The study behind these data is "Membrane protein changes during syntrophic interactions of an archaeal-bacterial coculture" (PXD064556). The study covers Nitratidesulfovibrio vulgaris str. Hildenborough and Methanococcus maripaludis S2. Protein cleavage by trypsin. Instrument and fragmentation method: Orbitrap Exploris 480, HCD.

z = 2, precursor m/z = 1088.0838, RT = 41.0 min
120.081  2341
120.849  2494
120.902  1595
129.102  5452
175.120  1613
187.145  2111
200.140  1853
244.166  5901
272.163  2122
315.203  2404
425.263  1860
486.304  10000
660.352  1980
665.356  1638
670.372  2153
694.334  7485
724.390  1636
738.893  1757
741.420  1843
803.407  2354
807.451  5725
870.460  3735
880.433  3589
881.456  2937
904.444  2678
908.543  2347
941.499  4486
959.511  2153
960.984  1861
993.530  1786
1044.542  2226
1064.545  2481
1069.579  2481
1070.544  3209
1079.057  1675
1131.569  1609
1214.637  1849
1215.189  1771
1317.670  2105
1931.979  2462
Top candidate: ARQAAPTVIFFDEIDSVAPK
Posterior probability: 90%
Alternatives: nothing close
Matched intensity: 24% | Bond coverage: 5 of 19 | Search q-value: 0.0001 | From protein: CDC48 cell division cycle protein family member (MMP0176, Q6M0U2) | Location: 596-615 | Taxon: Methanococcus maripaludis | Measured neutral mass: 2174.153 Da | Order not shown by the fragments: A1-I9, F10-D12, E13-S16, P19-K20
Ion assignments:
m/z 244.166: y2
m/z 315.203: y3
m/z 908.543: b9
m/z 1317.670: b12
m/z 881.456: b16^2+
m/z 1931.979: b18
m/z 129.102: y1-H2O
m/z 1079.057: precursor-H2O^2+
m/z 120.081: imm. F